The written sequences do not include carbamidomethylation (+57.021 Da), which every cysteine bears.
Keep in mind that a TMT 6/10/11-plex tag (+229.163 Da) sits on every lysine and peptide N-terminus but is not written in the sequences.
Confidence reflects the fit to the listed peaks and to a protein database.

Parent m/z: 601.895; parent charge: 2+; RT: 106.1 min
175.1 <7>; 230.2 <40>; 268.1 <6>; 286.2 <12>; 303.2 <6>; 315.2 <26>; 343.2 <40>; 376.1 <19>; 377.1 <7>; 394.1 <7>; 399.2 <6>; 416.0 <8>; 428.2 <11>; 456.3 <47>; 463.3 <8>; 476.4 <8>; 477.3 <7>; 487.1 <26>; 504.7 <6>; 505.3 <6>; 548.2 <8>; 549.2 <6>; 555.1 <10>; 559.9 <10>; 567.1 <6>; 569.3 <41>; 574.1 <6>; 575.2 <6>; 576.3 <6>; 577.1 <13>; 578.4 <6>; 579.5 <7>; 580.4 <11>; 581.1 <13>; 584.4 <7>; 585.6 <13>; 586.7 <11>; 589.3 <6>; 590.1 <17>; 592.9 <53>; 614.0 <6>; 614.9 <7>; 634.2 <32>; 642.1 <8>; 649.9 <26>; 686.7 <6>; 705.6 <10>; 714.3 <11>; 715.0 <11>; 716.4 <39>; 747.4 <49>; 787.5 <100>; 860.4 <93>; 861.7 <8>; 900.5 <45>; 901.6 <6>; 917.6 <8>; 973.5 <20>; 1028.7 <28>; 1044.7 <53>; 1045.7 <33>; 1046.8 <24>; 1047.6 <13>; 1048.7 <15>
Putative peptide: LLLFAIQR
Assignment confidence: 99%
Monoisotopic mass: 1201.7750 Da
Share of listed intensity explained: 56%
Backbone bonds with an ion: 7 of 7
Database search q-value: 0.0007
Protein: Vacuolar protein sorting-associated protein 53 homolog (VPS53, Q5VIR6)
Residues the ladder does not order: none
Ion assignments: 787.5: b5 | 860.4: y7 | 592.9: parent-H2O 2+ | 747.4: y6 | 456.3: b2 | 900.5: b6 | 569.3: b3 | 343.2: b1 | 716.4: b4 | 634.2: y5 | 1028.7: b7 | 487.1: y4 | 315.2: a1 | 286.2: y2-NH3 | 428.2: a2 | 416.0: y3 | 175.1: y1 | 901.6: b6 iso1 | 399.2: y3-NH3 | 303.2: y2

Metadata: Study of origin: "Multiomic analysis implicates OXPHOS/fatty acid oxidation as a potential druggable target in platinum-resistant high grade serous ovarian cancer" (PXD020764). Species of origin: Homo sapiens. Conditions of this sample: material: cells; health: high grade serous ovarian cancer; extract: acetyl-lysine peptide enrichment (acetylome); multiplexed conditions: cell line pairs (platinum-sensitive and resistant), carboplatin 8 h, 24 h or vehicle, plus bridge channel. The protease used was trypsin. Which instrument and fragmentation? Orbitrap Fusion and CID. Fragment m/z values are accurate only to about 0.5.